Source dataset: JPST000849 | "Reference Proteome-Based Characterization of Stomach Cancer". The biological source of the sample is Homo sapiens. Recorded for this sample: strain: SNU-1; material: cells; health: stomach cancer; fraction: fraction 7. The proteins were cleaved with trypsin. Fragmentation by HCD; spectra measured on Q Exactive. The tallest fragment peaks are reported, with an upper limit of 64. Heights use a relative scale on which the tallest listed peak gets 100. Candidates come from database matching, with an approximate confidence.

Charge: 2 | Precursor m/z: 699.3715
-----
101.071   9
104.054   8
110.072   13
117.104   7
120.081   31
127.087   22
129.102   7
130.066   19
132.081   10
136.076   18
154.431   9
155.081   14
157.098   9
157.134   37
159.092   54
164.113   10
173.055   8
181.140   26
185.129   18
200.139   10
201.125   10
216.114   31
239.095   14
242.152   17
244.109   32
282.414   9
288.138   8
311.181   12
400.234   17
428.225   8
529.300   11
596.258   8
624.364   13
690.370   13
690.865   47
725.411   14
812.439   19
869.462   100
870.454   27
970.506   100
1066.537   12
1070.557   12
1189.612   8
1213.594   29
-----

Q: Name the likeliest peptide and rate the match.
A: ALGWTGSTGAALMR[Label:13C(6)] (confidence 99%)

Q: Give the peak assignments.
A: 104.054 = imm. M, 157.134 = a2, 159.092 = imm. W, 164.113 = y1-NH3, 181.140 = y1, 185.129 = b2, 216.114 = internal-GW-CO, 242.152 = b3, 244.109 = internal-GW, 400.234 = a4, 428.225 = b4, 624.364 = y6, 690.370 = p-H2O^2, 690.865 = p-NH3^2, 725.411 = y7, 812.439 = y8, 869.462 = y9, 970.506 = y10, 1213.594 = y12

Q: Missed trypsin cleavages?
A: Zero missed sites.

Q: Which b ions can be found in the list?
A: b2, b3 and b4.

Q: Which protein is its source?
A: Cytoplasmic 60S subunit biogenesis factor ZNF622 (ZNF622, Q969S3), residues 428 to 441.